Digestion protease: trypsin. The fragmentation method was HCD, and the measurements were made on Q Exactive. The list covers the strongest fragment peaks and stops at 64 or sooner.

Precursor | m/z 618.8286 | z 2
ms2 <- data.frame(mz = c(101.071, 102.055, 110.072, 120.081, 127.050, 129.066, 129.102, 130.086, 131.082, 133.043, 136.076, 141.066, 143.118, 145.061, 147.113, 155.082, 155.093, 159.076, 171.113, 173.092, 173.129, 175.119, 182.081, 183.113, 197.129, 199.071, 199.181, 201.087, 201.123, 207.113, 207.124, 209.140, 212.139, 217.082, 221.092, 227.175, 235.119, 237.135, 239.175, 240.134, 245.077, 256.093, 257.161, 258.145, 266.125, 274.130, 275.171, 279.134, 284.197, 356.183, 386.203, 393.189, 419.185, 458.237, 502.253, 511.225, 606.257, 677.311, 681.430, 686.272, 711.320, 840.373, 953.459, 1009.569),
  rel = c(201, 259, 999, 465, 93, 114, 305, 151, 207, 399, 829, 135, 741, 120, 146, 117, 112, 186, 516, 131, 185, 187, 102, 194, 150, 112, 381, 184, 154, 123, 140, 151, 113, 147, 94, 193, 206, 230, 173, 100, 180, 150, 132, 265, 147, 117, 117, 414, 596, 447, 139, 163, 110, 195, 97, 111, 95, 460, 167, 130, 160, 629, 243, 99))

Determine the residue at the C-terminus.
Lysine, i.e. K.

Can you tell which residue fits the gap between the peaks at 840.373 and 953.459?
The gap is 113.086, which matches leucine or isoleucine (L/I), residue mass 113.084.

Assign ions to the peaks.
y1 (147.113); y2 (275.171); y6 (677.311); y7 (840.373); y8 (953.459); b2 (171.113); b3 (284.197); y1-H2O (129.102); y1-NH3 (130.086); y2-H2O (257.161); y2-NH3 (258.145); y3-H2O (386.203); a2 (143.118); immonium Q (101.071); immonium E (102.055); immonium Y (136.076)

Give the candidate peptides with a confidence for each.
GILLYGTDEQK
Probability correct: 0.99

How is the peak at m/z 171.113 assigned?
m/z 171.113 represents b2, namely the first 2 residues (GI), charge 1+.